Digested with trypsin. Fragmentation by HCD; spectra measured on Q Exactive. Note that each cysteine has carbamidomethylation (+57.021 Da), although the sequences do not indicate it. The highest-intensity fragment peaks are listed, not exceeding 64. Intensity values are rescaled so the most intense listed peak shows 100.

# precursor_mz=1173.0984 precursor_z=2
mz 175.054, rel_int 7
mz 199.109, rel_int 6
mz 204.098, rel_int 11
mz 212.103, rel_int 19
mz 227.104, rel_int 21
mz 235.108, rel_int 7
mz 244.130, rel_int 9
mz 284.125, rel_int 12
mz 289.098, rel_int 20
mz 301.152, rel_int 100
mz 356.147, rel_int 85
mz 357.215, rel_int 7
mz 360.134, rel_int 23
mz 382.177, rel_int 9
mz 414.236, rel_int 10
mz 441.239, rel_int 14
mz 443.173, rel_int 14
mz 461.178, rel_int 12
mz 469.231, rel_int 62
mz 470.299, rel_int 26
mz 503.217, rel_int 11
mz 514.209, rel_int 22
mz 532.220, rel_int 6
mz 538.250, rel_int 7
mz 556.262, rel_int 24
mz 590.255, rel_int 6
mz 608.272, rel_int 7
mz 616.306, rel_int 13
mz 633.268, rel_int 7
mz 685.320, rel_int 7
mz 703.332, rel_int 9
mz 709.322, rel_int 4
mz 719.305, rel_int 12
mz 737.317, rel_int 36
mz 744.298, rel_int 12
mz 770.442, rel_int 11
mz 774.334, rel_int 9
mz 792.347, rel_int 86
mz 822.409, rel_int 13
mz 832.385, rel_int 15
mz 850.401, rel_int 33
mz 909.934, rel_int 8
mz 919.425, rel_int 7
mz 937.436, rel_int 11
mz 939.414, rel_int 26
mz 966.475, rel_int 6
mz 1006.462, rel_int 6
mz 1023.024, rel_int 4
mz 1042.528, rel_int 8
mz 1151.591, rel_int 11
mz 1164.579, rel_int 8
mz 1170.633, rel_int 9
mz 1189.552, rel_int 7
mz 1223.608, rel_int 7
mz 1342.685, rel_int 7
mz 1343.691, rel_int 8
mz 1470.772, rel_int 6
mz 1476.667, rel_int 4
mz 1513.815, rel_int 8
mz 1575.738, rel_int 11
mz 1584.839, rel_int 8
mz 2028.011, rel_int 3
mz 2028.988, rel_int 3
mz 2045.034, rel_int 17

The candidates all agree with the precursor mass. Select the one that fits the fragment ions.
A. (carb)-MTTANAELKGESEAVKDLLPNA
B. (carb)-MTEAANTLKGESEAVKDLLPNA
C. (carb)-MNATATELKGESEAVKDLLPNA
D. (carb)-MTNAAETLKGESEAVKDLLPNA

Answer: C
Count the b and y ions that match: 15 for A, 14 for B, 19 for C and 16 for D.

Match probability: 90%
Fragment matches:
* 175.054 = b1+
* 204.098 = y2+
* 244.130 = int ATA
* 284.125 = y3-NH3+
* 289.098 = b2+
* 301.152 = y3+
* 357.215 = int KDL
* 360.134 = b3+
* 414.236 = y4+
* 443.173 = b4-H2O+
* 461.178 = b4+
* 470.299 = int KDLL
* 514.209 = b5-H2O+
* 532.220 = b5+
* 633.268 = b6+
* 744.298 = b7-H2O+
* 770.442 = y7+
* 909.934 = b17++
* 966.475 = b18++
* 1023.024 = b19++
* 1164.579 = precursor-NH3++
* 1189.552 = b11+
* 1342.685 = y13+
* 1343.691 = y13+ isotope
* 1470.772 = y14+
* 1476.667 = b14+
* 1575.738 = b15+
* 2028.011 = b19-NH3+
* 2045.034 = b19+